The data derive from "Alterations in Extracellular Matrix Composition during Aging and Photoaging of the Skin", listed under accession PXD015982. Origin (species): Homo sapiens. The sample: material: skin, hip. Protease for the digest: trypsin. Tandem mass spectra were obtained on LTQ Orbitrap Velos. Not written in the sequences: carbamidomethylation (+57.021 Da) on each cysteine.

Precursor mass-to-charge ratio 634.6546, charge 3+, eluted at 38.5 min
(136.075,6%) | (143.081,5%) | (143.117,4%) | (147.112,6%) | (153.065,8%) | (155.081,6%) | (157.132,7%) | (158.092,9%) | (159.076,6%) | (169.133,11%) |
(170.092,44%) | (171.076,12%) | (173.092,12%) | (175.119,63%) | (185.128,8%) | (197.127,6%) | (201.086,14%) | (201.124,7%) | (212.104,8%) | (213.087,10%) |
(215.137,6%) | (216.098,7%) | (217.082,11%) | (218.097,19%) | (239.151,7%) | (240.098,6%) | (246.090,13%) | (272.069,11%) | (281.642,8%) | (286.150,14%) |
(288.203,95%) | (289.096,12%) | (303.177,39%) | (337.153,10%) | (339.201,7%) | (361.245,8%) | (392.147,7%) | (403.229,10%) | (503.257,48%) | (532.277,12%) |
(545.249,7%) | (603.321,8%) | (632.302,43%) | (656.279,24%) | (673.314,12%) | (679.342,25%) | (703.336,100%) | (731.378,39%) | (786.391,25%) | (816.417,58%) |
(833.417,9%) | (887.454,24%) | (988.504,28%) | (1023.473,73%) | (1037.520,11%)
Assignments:
y1: 175.119
y2: 303.177
y4: 503.257
y5: 632.302
y6: 703.336
y7: 816.417
y8: 887.454
y9: 988.504
b4: 545.249
b5: 673.314
b6: 786.391
y1-NH3: 158.092
y2-NH3: 286.150
b2-H2O: 239.151
b5-NH3: 656.279
internal TA-H2O: 155.081
internal AI-CO: 157.132
internal TA: 173.092
internal AI: 185.128
internal AE: 201.086
internal QC: 289.096
Putative peptide: KQCQQLQTAIAEAEQR
ID confidence: confident
Error: -0.3 ppm
Intensity explained: 51%
Cleavages seen: 11 of 15
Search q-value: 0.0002
Protein match: Keratin, type II cytoskeletal 79 (KRT79, Q5XKE5)
Residues: 381-396
Residues whose order the peaks leave open: K1-Q4, A13-E14